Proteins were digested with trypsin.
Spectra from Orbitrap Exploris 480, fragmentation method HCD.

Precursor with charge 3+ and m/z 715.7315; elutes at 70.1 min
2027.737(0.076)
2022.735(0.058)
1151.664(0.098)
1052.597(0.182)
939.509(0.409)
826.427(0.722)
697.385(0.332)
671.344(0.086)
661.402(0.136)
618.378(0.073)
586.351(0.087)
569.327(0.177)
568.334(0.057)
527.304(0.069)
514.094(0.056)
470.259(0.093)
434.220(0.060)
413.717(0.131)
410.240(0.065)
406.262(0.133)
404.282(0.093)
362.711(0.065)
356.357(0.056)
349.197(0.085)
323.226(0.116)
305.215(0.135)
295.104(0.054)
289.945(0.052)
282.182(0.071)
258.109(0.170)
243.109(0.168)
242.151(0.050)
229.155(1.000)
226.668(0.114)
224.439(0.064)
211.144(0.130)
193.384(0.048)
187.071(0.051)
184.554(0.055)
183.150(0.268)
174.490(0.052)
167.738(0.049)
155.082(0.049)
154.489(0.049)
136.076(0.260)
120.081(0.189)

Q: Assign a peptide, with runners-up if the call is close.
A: (+304.21)-TYQELLVNQNPIAQPL
Estimated probability: 99%
Other contenders: none close

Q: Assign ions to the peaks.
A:
229.155 → y2
826.427 → b4
939.509 → b5
697.385 → b3
136.076 → Y immonium
1052.597 → b6
569.327 → b2
258.109 → int. QE
243.109 → int. NQ
305.215 → tag ion
406.262 → b1
211.144 → y2-H2O
1151.664 → b7
282.182 → int. PIA
410.240 → y4-H2O

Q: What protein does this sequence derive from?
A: H/ACA ribonucleoprotein complex subunit 2 (NHP2, Q9NX24), residues 23 to 38.